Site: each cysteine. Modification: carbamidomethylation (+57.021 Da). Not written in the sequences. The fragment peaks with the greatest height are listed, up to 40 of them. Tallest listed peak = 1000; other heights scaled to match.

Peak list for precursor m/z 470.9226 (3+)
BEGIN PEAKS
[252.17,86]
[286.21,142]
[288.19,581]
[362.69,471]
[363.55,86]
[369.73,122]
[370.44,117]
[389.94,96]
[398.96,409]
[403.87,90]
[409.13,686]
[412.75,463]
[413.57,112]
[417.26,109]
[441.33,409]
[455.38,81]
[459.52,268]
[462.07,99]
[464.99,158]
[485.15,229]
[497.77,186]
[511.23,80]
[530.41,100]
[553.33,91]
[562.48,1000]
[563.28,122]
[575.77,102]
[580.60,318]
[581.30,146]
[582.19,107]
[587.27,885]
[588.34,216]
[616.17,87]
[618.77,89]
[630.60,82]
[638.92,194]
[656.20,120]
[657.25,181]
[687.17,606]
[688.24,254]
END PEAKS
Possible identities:
1) ADRTTAAHGLELR (99%)
Modified residues: none
Elemental formula: C58H99N21O20
Calculated mass: 1409.7375 Da
Precursor error: +6.0 ppm
Matched intensity: 64%
Cleavages seen: 8 of 12
Protein match: Asparagine synthetase [glutamine-hydrolyzing] (ASNS, P08243)
Taxon: Homo sapiens
Precursor neutral mass: 1409.746 Da
Stretches of unproven order: A1-D2, R3-A6
Fragment annotation: 288.19 -> y_2; 417.26 -> y_3; 530.41 -> y_4; 587.27 -> y_5; 362.69 -> y_6²⁺; 409.13 -> y_11³⁺; 616.17 -> b_6; 687.17 -> b_7; 412.75 -> b_8²⁺; 441.33 -> b_9²⁺; 497.77 -> b_10²⁺; 562.48 -> b_11²⁺; 618.77 -> b_12²⁺; 464.99 -> prec-H2O³⁺; 588.34 -> y_5 13C; 688.24 -> b_7 13C

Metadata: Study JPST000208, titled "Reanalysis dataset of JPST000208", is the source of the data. This one is from Homo sapiens. Sample conditions: material: cultured cells; health: colorectal cancer; mixed cell lines: SW480 (non-metastatic) and SW620 (metastatic). Protease: trypsin. Run on LTQ Orbitrap Velos. Fragment tolerance: 0.5 m/z.